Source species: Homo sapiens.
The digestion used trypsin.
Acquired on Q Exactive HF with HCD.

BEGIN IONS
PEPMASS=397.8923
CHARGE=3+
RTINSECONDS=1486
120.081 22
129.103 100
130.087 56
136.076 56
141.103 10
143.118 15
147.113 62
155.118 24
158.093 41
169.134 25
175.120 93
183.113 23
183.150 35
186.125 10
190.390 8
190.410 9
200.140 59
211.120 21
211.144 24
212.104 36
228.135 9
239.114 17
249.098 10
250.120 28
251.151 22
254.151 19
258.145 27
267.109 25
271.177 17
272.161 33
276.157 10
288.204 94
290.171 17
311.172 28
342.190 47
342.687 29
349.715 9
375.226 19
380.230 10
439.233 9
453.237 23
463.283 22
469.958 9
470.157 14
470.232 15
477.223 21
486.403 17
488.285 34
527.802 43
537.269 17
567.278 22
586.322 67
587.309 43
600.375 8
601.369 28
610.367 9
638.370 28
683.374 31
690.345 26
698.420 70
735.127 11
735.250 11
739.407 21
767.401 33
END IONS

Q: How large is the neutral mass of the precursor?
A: The m/z less the proton mass (1.00728), all multiplied by 3, is 1190.655 Da.

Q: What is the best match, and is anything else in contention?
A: HEARPLAELR
Certainty: 99%

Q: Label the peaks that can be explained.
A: 175.120 (y1); 288.204 (y2); 488.285 (y4); 601.369 (y5); 698.420 (y6); 349.715 (y6²⁺); 463.283 (y8²⁺); 527.802 (y9²⁺); 267.109 (b2); 158.093 (y1-NH3); 271.177 (y2-NH3); 249.098 (b2-H2O); 477.223 (b4-NH3); 239.114 (a2)

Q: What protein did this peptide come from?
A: Protein PML (PML, P29590), residues 161 to 170.

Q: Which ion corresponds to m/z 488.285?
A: m/z 488.285 is y4: the last 4 residues (AELR), charge 1+.

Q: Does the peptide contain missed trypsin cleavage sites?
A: Missed cleavages: none.

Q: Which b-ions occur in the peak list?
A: b2.